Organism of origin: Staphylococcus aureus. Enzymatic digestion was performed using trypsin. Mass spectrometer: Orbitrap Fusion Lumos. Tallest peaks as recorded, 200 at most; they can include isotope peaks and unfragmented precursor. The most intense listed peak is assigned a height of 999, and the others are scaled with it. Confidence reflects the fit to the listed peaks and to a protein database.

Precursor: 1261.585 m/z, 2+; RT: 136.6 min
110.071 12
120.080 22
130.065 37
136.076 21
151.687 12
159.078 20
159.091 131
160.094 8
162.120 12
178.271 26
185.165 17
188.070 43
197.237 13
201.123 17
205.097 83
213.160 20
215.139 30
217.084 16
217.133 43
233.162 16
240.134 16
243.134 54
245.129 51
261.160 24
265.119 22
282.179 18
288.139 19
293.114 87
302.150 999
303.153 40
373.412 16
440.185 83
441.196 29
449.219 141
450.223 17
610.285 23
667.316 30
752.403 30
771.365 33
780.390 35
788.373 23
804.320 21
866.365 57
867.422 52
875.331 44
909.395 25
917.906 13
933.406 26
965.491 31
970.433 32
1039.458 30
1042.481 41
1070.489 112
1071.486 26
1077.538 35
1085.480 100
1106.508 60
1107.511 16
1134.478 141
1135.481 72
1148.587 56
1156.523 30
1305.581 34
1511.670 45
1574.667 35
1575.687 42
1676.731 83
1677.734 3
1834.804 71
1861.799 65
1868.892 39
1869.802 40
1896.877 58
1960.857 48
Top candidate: IEESDM[+15.9949]YLHPDLDTWVIFPW - 90%
Modifications: oxidation on M6 | Bonds covered: 8 of 19 | Precursor neutral mass: 2521.155 Da | Specificity: one end was not made by the enzyme | Residues whose order the peaks leave open: I1-E2, E3-H9, P10-D13, T14-W15
Peak assignments:
302.150  y2
1134.478  b9
449.219  y3
159.091  imm W
205.097  y1
1135.481  b9 13C
1861.799  b15
1896.877  b16-CH4SO
243.134  b2
245.129  internal FP
1960.857  b16
217.133  internal FP-CO
303.153  y2 13C
1574.667  b13
215.139  a2
441.196  b4-H2O
261.160  internal IF
120.080  imm F
136.076  imm Y
213.160  internal VI
450.223  y3 13C
185.165  internal VI-CO
217.084  internal ES
110.071  imm H
160.094  imm W 13C